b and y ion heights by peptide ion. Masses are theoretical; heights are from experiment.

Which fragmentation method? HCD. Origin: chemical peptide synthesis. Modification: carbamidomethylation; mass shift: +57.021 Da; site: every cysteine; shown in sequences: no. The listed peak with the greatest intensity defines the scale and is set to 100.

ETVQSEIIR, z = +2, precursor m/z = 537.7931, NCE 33
175.119 57 y(1)
231.098 26 b(2)
288.203 31 y(2)
330.166 5 b(3)
401.287 23 y(3)
458.225 2 b(4)
530.330 22 y(4)
617.362 100 y(5)
745.420 59 y(6)
844.489 17 y(7)

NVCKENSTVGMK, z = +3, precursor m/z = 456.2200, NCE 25
147.113 6 y(1)
214.119 10 b(2)
278.153 2 y(2)
335.175 13 y(3)
434.243 12 y(4)
497.255 8 y(9)++
535.291 7 y(5)
577.271 100 y(10)++
622.323 6 y(6)
626.805 11 y(11)++
736.366 6 y(7)
865.408 10 y(8)
993.503 1 y(9)

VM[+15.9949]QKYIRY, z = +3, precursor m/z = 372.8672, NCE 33
182.081 25 y(1)
247.111 5 b(2)
338.182 35 y(2)
371.716 6 y(5)++
451.266 70 y(3)
509.263 22 y(7)++
614.330 100 y(4)
742.425 51 y(5)
870.483 10 y(6)

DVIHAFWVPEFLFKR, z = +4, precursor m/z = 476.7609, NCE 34
175.119 15 y(1)
215.103 8 b(2)
282.187 1 y(4)++
303.214 4 y(2)
312.848 11 y(7)+++
328.187 5 b(3)
355.721 7 y(5)++
420.242 5 y(6)++
450.282 17 y(3)
465.246 9 b(4)
468.769 100 y(7)++
518.303 5 y(8)++
526.286 2 y(12)+++
536.283 18 b(5)
563.366 15 y(4)
611.343 2 y(9)++
683.351 22 b(6)
710.435 48 y(5)
839.477 27 y(6)
869.430 11 b(7)
936.530 30 y(7)
1035.599 1 y(8)

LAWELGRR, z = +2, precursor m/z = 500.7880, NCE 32
175.119 60 y(1)
185.128 25 b(2)
251.166 24 y(4)++
315.688 4 y(5)++
331.220 2 y(2)
371.208 28 b(3)
388.242 12 y(3)
408.727 100 y(6)++
444.246 65 y(7)++
500.250 47 b(4)
613.334 39 b(5)
630.368 24 y(5)
816.448 19 y(6)
826.457 23 b(7)
887.485 7 y(7)

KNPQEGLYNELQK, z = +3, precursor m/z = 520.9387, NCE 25
147.113 16 y(1)
234.632 3 b(4)++
243.145 6 b(2)
275.171 9 y(2)
299.153 14 b(5)++
316.174 4 y(5)++
327.664 23 b(6)++
384.206 8 b(7)++
388.255 12 y(3)
397.706 45 y(6)++
454.248 7 y(7)++
465.738 3 b(8)++
468.257 15 b(4)
482.759 2 y(8)++
517.298 18 y(4)
522.759 2 b(9)++
587.280 8 b(10)++
597.299 10 b(5)
631.341 73 y(5)
643.822 2 b(11)++
654.321 86 b(6)
659.836 7 y(11)++
707.852 2 b(12)++
767.405 54 b(7)
794.404 100 y(6)
907.488 9 y(7)
930.468 5 b(8)
964.510 9 y(8)
1044.511 1 b(9)
1093.552 2 y(9)
1173.553 2 b(10)